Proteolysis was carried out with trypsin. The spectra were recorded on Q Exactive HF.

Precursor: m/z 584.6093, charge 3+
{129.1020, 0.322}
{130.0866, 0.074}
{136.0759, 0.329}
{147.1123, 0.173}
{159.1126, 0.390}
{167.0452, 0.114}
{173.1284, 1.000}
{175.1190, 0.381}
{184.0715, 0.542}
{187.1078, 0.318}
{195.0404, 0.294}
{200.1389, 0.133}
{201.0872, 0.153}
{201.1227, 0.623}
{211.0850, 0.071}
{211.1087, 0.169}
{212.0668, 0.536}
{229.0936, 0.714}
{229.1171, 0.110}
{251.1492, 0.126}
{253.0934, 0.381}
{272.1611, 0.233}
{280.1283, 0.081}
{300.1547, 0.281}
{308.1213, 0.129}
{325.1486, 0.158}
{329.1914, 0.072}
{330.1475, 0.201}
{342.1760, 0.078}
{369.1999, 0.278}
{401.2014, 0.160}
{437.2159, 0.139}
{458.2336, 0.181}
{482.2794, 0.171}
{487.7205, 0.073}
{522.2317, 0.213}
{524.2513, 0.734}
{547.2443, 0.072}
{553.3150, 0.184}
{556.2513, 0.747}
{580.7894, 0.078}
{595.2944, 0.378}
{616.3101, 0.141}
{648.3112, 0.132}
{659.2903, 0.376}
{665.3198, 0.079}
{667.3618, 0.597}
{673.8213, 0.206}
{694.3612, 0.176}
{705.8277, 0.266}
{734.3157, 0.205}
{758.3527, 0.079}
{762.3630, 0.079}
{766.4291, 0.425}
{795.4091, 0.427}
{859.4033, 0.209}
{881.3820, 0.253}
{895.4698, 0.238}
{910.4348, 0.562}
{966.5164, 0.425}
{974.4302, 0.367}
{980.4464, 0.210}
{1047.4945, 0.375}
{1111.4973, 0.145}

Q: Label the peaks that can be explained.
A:
175.1190 y1
522.2317 y4
659.2903 y5
330.1475 y5^2
758.3527 y6
859.4033 y7
974.4302 y8
487.7205 y8^2
1111.4973 y9
556.2513 y9^2
648.3112 y11^2
705.8277 y12^2
762.3630 y13^2
229.0936 b2
342.1760 b3
329.1914 y3-64
458.2336 y4-64
595.2944 y5-64
694.3612 y6-64
795.4091 y7-64
910.4348 y8-64
1047.4945 y9-64
524.2513 y9-64^2
547.2443 y9-18^2
616.3101 y11-64^2
673.8213 y12-64^2
211.0850 b2-18
212.0668 b2-17
325.1486 b3-17
300.1547 int(LDA)
437.2159 int(DAIH)

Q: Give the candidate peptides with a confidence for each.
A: NNLDAIHDTVHEM[Oxidation]AR 0.99

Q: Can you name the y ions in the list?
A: y1, y4, y5, y6, y7, y8, y9, y11, y12 and y13.